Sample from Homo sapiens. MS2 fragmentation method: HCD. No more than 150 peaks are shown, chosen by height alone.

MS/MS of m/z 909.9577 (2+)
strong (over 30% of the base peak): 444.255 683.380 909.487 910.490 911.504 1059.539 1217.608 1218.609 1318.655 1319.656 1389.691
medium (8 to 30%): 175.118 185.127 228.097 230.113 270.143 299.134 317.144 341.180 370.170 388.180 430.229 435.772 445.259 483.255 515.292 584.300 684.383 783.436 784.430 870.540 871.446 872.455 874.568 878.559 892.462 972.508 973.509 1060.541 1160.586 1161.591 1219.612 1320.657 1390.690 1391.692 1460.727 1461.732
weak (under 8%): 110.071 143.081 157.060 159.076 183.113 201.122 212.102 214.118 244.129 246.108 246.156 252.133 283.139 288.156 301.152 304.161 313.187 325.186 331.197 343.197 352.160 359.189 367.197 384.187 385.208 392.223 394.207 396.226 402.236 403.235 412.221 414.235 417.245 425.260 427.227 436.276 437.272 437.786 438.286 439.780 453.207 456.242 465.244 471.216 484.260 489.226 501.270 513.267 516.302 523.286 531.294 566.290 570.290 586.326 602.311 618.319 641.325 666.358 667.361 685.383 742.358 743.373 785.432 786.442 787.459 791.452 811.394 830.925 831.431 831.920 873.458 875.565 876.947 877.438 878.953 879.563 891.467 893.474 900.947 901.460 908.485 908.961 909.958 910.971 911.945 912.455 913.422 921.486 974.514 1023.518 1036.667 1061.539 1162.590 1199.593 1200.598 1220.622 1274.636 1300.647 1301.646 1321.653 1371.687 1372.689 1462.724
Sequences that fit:
  LSSAAATGTSTSTPAAPTAR, 99%
Calculated mass: 1817.9119 Da
Precursor error: -6.1 ppm
Explained intensity: 59%
From protein: Ribosomal L1 domain-containing protein 1 (RSL1D1, O76021)
Marked peaks:
* 143.08 = int AA
* 159.08 = int SA
* 175.12 = y1
* 183.11 = b2-H2O
* 201.12 = b2
* 212.10 = int SAA-H2O
* 214.12 = int AAA
* 228.10 = int SSA-H2O
* 230.11 = int SAA
* 244.13 = int AAT
* 246.11 = int SSA
* 246.16 = y2
* 270.14 = b3-H2O
* 288.16 = b3
* 317.14 = int SSAA
* 331.20 = a4
* 341.18 = b4-H2O
* 359.19 = b4
* 402.24 = a5
* 403.24 = a5 iso1
* 412.22 = b5-H2O
* 427.23 = y4-NH3
* 430.23 = b5
* 444.26 = y4
* 445.26 = y4 iso1
* 483.26 = b6-H2O
* 484.26 = b6-H2O iso1
* 501.27 = b6
* 515.29 = y5
* 584.30 = b7-H2O
* 586.33 = y6
* 602.31 = b7
* 641.33 = b8-H2O
* 666.36 = y7-NH3
* 667.36 = y7-NH3 iso1
* 683.38 = y7
* 684.38 = y7 iso1
* 685.38 = y7 iso2
* 784.43 = y8
* 785.43 = y8 iso1
* 786.44 = y8 iso2
* 900.95 = precursor-H2O²⁺
* 909.96 = precursor²⁺
* 972.51 = y10
* 973.51 = y10 iso1
* 974.51 = y10 iso2
* 1059.54 = y11
* 1060.54 = y11 iso1
* 1061.54 = y11 iso2
* 1160.59 = y12
* 1161.59 = y12 iso1
* 1162.59 = y12 iso2
* 1199.59 = y13-H2O
* 1200.60 = y13-H2O iso1
* 1217.61 = y13
* 1218.61 = y13 iso1
* 1219.61 = y13 iso2
* 1220.62 = y13 iso3
* 1300.65 = y14-H2O
* 1301.65 = y14-H2O iso1
* 1318.66 = y14
* 1319.66 = y14 iso1
* 1320.66 = y14 iso2
* 1321.65 = y14 iso3
* 1371.69 = y15-H2O
* 1372.69 = y15-H2O iso1
* 1389.69 = y15
* 1390.69 = y15 iso1
* 1391.69 = y15 iso2
* 1460.73 = y16
* 1461.73 = y16 iso1
* 1462.72 = y16 iso2